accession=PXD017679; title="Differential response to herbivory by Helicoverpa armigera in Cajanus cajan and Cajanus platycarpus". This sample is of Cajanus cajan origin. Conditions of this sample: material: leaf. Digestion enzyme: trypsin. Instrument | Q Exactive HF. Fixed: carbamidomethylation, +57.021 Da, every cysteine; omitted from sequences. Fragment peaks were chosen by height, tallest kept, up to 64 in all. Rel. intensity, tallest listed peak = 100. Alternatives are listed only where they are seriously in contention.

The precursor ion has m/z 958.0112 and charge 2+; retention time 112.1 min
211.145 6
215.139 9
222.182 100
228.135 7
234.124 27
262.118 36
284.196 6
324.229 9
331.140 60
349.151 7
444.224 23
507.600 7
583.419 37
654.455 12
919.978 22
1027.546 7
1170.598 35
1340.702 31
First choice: NFSLLGIGDGGDDAPLLLK, probable
Molecular formula: C86H139N21O28
Monoisotopic mass: 1914.0098 Da
Organism: Cajanus cajan
Observed mass: 1914.008 Da
Order taken from the database: N1-F2, G6-I7, G8-D13, P15-K19
Annotated peaks: 211.15 (internal PL), 228.14 (internal GIG), 234.12 (a2), 262.12 (b2), 284.20 (internal LLG), 324.23 (internal PLL), 331.14 (b3-18), 349.15 (b3), 444.22 (b4-18), 583.42 (y5), 654.46 (y6), 1170.60 (y12), 1340.70 (y14)